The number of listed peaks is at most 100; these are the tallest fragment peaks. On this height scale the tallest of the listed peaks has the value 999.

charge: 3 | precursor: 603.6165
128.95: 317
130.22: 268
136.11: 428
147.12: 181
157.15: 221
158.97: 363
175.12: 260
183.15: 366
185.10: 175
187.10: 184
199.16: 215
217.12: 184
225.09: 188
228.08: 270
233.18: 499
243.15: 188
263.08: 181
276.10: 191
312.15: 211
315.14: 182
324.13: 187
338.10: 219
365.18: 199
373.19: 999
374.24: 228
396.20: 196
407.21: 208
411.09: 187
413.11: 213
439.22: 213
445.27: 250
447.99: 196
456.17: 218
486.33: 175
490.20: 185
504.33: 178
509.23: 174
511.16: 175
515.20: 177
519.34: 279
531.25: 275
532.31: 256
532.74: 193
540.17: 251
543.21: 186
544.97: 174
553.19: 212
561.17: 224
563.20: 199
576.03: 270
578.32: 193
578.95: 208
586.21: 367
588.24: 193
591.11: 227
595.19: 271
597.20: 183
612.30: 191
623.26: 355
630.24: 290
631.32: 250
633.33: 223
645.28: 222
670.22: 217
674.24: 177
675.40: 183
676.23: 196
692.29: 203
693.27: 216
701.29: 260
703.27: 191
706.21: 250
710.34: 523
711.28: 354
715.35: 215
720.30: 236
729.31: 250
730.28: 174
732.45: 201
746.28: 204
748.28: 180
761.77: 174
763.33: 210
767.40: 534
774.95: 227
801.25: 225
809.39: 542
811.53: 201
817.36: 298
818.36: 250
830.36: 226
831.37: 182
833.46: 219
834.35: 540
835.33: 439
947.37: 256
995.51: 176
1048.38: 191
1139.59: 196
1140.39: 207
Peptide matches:
1) IFDM(ox)M(ox)GSWVSHLPEK: confident
Elemental formula: C81H121N19O24S2
Monoisotopic mass: 1807.8273 Da
Bond coverage: 10 of 14
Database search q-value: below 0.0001
Species: Trichodesmium erythraeum
Precursor neutral mass: 1807.828 Da
Stretches of unproven order: I1-F2, D3-M5, G6-S7
Explained peaks:
- y1-H2O, 128.95
- y1, 147.12
- imm. W, 158.97
- a2, 233.18
- b2-H2O, 243.15
- y2, 276.10
- y3, 373.19
- y3 isotope, 374.24
- y4, 486.33
- y5, 623.26
- b5, 670.22
- y6, 710.34
- b13++, 767.40
- y13++, 774.95
- y7, 809.39
- y8, 995.51
- y10, 1139.59

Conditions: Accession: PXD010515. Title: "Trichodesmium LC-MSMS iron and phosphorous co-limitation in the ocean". organism=Trichodesmium erythraeum IMS101. Sample details: strain: IMS101. The proteins underwent trypsin digestion. Data were collected on Orbitrap Fusion. Low-resolution MS/MS; allow 0.5 m/z on fragment masses.